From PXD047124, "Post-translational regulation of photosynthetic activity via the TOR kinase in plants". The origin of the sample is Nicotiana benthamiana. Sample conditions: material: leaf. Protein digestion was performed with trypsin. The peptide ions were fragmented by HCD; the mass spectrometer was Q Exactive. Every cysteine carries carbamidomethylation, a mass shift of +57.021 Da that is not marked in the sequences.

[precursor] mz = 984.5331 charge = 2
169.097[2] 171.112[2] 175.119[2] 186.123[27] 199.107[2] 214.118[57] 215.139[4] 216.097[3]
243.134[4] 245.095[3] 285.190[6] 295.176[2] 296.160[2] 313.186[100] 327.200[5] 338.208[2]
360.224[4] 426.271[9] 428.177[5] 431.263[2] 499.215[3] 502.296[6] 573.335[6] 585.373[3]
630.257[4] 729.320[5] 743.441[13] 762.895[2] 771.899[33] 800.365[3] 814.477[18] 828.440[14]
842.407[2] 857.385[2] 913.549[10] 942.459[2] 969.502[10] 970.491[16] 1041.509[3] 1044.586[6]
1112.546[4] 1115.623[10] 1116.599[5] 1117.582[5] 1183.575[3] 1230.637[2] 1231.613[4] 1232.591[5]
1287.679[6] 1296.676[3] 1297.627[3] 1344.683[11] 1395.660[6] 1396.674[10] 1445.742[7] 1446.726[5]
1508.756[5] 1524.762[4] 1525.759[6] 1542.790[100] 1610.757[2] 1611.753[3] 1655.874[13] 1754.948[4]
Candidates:
1) NVVLPTGGDAMVAGLAAANVK (prob. 0.99)
PTMs: none
Molecular formula: C85H146N24O27S
Theoretical neutral mass: 1967.0510 Da
Error: +0.3 ppm
Backbone bonds with an ion: 15 of 20
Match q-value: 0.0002
Residues whose order the peaks leave open: N1-V2, G8-D9, G14-L15, N19-K21
What each peak is: 171.112 -> VA internal, 186.123 -> a2+, 199.107 -> PT internal, 214.118 -> b2+, 216.097 -> TGG internal, 285.190 -> a3+, 295.176 -> b3-H2O+, 296.160 -> b3-NH3+, 313.186 -> b3+, 327.200 -> LAAA internal, 360.224 -> y3+, 426.271 -> b4+, 428.177 -> PTGGD internal, 431.263 -> y4+, 499.215 -> PTGGDA internal, 502.296 -> y5+, 573.335 -> y6+, 743.441 -> y8+, 762.895 -> y17-H2O++, 771.899 -> y17++, 814.477 -> y9+, 828.440 -> y18++, 913.549 -> y10+, 1044.586 -> y11+, 1115.623 -> y12+, 1287.679 -> y14+, 1344.683 -> y15+, 1445.742 -> y16+, 1525.759 -> y17-NH3+, 1542.790 -> y17+, 1655.874 -> y18+, 1754.948 -> y19+